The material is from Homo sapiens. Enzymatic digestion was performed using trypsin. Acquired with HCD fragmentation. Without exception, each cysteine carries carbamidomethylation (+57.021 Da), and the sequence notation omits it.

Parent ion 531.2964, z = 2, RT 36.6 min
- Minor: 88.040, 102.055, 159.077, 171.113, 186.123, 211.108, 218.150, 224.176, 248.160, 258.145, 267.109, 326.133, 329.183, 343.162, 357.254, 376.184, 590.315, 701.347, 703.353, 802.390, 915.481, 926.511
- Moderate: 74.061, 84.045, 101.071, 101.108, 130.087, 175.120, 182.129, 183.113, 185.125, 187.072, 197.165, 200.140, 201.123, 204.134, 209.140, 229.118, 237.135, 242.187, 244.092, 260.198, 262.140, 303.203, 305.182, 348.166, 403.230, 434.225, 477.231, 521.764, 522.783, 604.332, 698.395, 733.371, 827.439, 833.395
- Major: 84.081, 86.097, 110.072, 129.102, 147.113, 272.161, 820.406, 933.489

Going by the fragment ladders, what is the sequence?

In neutral form, the 2+ precursor at m/z 531.2964 has a mass of 1060.578 Da.

y-ion series, C-terminus onward, starting at 19.018 (water plus a proton):
y1 147.113: +128.095 = K
y2 248.160: +101.047 = T
y3 305.182: +57.022 = G
y4 434.225: +129.043 = E
y6 604.332: +170.107 = a mass that would fit A + V, or G + L/I
y7 733.371: +129.039 = E
y8 820.406: +87.035 = S
y9 933.489: +113.083 = L/I
From the last y ion to the whole peptide (MH+): 128.10 = K

b series from the N-terminal end, starting value H+ (1.007):
b2 242.187: +241.180 = a mass that would fit K + L/I
b ion 915.481: +673.294 = a gap (residues unknown)
Spacing between the final b ion and MH+ minus water: 128.09 = K

Combined: KLSE<170.107>EGTK. These steps give only the mass of each gap. L is written for L/I.

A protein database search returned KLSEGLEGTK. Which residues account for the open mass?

170.107: GL, 170.106 by calculation
Peptide mass: 1060.576 Da (calculated).

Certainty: very high
Marked peaks: y(1) at 147.113 | y(2) at 248.160 | y(3) at 305.182 | y(4) at 434.225 | y(6) at 604.332 | y(7) at 733.371 | y(8) at 820.406 | y(9) at 933.489 | b(2) at 242.187 | b(5)^2 at 258.145 | b(9) at 915.481 | y(1)-H2O at 129.102 | y(1)-NH3 at 130.087 | y(8)-H2O at 802.390 | b(2)-H2O at 224.176 | a(1) at 101.108 | precursor-NH3^2 at 522.783 | imm(T) at 74.061 | imm(E-H2O) at 84.045 | imm(K-NH3) at 84.081 | imm(L/I) at 86.097 | imm(E) at 102.055